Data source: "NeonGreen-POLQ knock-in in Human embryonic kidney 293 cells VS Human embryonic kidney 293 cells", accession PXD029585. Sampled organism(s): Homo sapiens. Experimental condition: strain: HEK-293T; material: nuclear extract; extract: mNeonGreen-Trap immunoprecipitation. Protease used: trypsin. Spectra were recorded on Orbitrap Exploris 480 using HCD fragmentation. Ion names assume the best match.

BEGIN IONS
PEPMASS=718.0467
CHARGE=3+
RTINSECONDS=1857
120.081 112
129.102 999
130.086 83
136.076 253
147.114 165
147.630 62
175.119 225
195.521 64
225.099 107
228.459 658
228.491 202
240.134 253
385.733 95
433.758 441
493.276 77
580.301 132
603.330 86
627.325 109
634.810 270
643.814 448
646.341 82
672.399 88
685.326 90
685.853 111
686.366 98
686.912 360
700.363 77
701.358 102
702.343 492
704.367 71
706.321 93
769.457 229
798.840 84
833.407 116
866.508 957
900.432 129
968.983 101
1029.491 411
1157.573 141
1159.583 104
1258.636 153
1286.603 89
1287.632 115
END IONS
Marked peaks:
147.11  y1
672.40  y6
769.46  y7
866.51  y8
433.76  y8^2
702.34  b6
900.43  b8
1029.49  b9
1157.57  b10
1286.60  b11
643.81  b11^2
833.41  b15^2
129.10  y1-H2O
130.09  y1-NH3
685.33  b6-NH3
634.81  b11-H2O^2
493.28  internal PPGQL
Hits:
1. LRSSEEPTEKEPPGQLQVK (99%)
PTMs: none
Elemental formula: C92H154N26O33
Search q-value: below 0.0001
Protein's organism: Homo sapiens
Order not shown by the fragments: L1-E6, P7-T8, G14-Q15, L16-V18